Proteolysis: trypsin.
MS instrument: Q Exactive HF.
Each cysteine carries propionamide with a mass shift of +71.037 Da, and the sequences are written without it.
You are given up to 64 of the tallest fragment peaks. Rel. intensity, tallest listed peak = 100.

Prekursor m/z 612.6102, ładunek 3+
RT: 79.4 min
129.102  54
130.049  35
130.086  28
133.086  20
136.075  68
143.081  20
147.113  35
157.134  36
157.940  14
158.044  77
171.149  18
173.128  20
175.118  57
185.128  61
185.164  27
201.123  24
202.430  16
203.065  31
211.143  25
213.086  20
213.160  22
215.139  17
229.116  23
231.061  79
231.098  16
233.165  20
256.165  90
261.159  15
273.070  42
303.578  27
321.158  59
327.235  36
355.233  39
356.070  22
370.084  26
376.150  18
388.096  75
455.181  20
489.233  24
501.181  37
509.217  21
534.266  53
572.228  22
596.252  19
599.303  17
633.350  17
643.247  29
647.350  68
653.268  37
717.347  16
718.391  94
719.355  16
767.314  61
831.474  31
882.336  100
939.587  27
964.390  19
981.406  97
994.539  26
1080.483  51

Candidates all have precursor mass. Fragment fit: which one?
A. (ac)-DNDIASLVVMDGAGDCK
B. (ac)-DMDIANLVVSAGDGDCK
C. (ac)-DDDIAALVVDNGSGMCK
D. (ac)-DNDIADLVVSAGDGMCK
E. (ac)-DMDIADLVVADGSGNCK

Answer: C
Matched b and y ion counts: 3 for A, 3 for B, 15 for C, 4 for D and 4 for E.

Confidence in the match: 99%
Matched peaks:
147.113,y_1
321.158,y_2
509.217,y_4
596.252,y_5
653.268,y_6
767.314,y_7
882.336,y_8
981.406,y_9
1080.483,y_10
158.044,b_1
273.070,b_2
388.096,b_3
501.181,b_4
572.228,b_5
643.247,b_6
129.102,y_1-18
130.086,y_1-17
964.390,y_9-17
370.084,b_3-18
130.049,a_1
256.165,int. IAA
355.233,int. AALV